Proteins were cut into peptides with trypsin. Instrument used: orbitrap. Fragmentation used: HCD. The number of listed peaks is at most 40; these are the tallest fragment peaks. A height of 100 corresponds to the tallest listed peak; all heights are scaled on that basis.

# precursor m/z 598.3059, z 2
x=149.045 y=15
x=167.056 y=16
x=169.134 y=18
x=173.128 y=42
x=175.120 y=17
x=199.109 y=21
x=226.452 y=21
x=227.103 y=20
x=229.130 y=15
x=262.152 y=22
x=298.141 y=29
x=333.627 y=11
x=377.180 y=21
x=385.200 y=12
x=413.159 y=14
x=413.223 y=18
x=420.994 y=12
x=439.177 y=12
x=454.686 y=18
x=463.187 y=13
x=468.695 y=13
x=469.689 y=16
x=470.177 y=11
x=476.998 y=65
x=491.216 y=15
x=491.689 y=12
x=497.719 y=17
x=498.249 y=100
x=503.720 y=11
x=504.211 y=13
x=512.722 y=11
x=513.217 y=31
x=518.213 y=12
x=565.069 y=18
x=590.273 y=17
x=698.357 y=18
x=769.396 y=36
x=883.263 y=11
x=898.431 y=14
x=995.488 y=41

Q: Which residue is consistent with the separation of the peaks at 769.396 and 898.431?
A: A gap of 129.035 fits glutamate (E), residue mass 129.043.

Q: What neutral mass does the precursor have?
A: 1194.597 Da, where the mass equals 2 times (m/z − 1.00728).

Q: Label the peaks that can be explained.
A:
175.12,y1
413.22,y3
698.36,y6
769.40,y7
385.20,y7++
898.43,y8
995.49,y9
498.25,b5
173.13,a2
298.14,internal-PEA

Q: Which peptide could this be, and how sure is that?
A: SLPEAVADHTR (prob. 0.99)